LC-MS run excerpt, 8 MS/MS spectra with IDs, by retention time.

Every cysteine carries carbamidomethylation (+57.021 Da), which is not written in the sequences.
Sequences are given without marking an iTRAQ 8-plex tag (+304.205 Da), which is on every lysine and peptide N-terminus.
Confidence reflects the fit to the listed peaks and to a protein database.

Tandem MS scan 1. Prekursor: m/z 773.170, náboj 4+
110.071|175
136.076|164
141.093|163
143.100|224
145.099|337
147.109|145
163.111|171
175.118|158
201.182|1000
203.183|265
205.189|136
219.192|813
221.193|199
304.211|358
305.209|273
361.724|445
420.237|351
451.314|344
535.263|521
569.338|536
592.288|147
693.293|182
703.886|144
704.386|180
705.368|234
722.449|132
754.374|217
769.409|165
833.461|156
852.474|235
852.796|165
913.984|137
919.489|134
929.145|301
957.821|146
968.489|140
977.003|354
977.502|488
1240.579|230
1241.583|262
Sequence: DDGLKPGDQQYLQSVDDRK (prob. 0.99)
Formula: C112[13C]21H217N36[15N]3O44 | Theoretical neutral mass: 3088.6557 Da
Matched peaks: 569.338 b5^2, 535.263 b2, 977.502 y14^2 13C, 361.724 y3^2, 304.211 y2^2, 977.003 y14^2, 420.237 b1, 451.314 y1, 305.209 intact tag, 852.474 y17^3, 705.368 b4, 704.386 b8^2 13C, 769.409 y10-18^2, 136.076 imm. Y, 833.461 y16^3, 592.288 b3, 703.886 b8^2, 968.489 y14-17^2, 722.449 y3

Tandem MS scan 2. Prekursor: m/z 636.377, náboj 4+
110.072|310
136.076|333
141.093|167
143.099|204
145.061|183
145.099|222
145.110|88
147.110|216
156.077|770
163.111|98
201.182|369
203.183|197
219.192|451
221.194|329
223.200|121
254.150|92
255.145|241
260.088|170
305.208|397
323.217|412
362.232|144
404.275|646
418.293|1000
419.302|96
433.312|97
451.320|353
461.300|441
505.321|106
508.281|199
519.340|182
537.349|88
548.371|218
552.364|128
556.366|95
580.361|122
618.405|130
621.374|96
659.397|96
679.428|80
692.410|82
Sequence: GVPTVTSDEQIKVEK (prob. 0.90)
Formula: C91[13C]21H192N27[15N]3O35 | Theoretical neutral mass: 2541.4782 Da
Matched peaks: 461.300 b2, 451.320 y1, 362.232 b1, 580.361 y2, 433.312 a2, 659.397 b4, 556.366 y4^2, 679.428 y3

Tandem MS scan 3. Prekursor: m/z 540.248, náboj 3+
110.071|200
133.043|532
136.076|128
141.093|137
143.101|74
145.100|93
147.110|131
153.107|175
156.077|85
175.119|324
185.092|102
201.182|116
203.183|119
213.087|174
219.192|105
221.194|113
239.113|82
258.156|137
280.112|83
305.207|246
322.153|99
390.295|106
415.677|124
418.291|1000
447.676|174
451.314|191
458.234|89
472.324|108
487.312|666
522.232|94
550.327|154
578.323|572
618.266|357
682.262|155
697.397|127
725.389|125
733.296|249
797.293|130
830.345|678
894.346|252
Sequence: LCFPDCAEM(ox)R (prob. 0.99)
Formula: C60[13C]7H107N18[15N]O21S3 | Theoretical neutral mass: 1617.7256 Da
Matched peaks: 418.291 b1, 830.345 y7-64, 578.323 b2, 133.043 imm. C(cam), 618.266 y5-64, 175.119 y1, 894.346 y7, 447.676 y7^2, 682.262 y5, 550.327 a2, 258.156 y2-64, 797.293 y6, 697.397 a3, 725.389 b3, 415.677 y7-64^2, 390.295 a1, 322.153 y2, 522.232 y4, 458.234 y4-64

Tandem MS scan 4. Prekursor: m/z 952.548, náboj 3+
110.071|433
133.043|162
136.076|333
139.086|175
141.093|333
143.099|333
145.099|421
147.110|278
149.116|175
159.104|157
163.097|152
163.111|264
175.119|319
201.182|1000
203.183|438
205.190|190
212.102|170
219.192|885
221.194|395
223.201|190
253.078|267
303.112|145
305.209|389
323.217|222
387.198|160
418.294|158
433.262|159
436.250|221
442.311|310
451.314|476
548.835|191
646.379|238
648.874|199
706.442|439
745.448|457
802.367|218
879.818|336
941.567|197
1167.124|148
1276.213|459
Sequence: MIKDAEVFADEDKK (prob. 0.90)
Formula: C99[13C]28H211N29[15N]4O37S | Theoretical neutral mass: 2854.6185 Da
Matched peaks: 451.314 y1, 305.209 intact tag, 442.311 y2^2, 436.250 b1, 648.874 b6^2, 548.835 b4^2

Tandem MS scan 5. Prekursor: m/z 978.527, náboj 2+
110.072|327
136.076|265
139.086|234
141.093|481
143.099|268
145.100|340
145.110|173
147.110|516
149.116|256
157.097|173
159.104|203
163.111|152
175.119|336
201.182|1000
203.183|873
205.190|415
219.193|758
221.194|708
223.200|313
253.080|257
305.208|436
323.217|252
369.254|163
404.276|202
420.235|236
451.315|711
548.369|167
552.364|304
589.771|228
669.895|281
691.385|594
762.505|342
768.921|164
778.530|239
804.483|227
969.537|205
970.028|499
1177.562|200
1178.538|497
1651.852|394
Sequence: DRDEWGDLLTK (prob. 0.90)
Formula: C72[13C]14H138N22[15N]2O27 | Theoretical neutral mass: 1955.0574 Da
Matched peaks: 451.315 y1, 970.028 parent-17^2, 1178.538 b7, 552.364 y2, 778.530 y4, 420.235 b1, 589.771 b7^2, 969.537 parent-18^2, 768.921 y10^2

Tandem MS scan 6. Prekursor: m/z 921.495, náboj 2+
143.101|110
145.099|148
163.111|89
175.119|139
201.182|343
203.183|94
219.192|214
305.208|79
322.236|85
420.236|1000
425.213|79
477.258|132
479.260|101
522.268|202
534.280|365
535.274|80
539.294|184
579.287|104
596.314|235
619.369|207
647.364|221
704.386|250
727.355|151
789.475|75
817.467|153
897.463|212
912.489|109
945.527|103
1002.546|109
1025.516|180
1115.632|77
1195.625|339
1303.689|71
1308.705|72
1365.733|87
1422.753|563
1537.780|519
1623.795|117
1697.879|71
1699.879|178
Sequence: DGGIGIQGIMGPP(ox)GPR (prob. 0.90); alternatively DGGIGIQGIMGPPGP(ox)R (prob. 0.05)
Formula: C72[13C]7H132N23[15N]O24S | Theoretical neutral mass: 1840.9772 Da
Matched peaks (best match): 420.236 b1, 1422.753 y15, 534.280 b3, 1195.625 y12, 704.386 b5, 596.314 y6, 647.364 b4, 897.463 y9, 619.369 a4, 522.268 y5-17, 539.294 y5, 1025.516 y10, 817.467 b6, 727.355 y7, 175.119 y1, 477.258 b2, 912.489 parent-18^2, 1002.546 b8, 579.287 y6-17, 945.527 b7, 1365.733 y14, 425.213 y4-17, 1115.632 b9, 789.475 a6, 1308.705 y13, 1303.689 b11

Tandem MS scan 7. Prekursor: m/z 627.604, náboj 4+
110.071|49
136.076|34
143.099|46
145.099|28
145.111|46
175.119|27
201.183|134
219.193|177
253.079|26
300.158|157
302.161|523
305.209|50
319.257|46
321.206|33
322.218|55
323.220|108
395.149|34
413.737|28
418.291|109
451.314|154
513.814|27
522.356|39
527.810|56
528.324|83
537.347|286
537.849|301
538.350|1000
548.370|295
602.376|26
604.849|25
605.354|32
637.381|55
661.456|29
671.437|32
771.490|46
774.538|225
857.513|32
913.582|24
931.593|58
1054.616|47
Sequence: LHTTSPIPGFTSLDVDAK (prob. 0.90)
Formula: C99[13C]14H183N27[15N]2O34 | Theoretical neutral mass: 2506.3893 Da
Matched peaks: 537.347 b2-18, 451.314 y1, 418.291 b1, 527.810 b7^2, 637.381 y3, 305.209 intact tag, 110.071 imm. H, 1054.616 b7, 522.356 y2, 605.354 b9^2 13C, 413.737 b5-18^2, 604.849 b9^2

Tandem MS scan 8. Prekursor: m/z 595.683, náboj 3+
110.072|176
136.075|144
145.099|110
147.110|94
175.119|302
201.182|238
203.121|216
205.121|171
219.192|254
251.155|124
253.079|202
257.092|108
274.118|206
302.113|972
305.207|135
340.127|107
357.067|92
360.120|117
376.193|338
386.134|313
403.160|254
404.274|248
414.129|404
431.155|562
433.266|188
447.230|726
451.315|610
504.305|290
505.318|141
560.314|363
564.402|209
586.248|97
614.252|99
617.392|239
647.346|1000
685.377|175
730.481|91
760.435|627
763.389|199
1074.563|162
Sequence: QAILDNDFLK (prob. 0.99)
Formula: C67[13C]14H133N19[15N]2O23 | Theoretical neutral mass: 1784.0294 Da
Matched peaks: 451.315 y1, 504.305 b2, 617.392 b3, 564.402 y2, 433.266 b1, 1074.563 b7, 730.481 b4

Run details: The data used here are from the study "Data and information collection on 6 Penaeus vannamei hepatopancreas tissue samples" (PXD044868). Organism(s): Penaeus vannamei. Conditions of this sample: material: hepatopancreas; treatment: white spot syndrome virus infection; time: 12 h post infection. Proteolytic enzyme: trypsin. Measured on Q Exactive HF.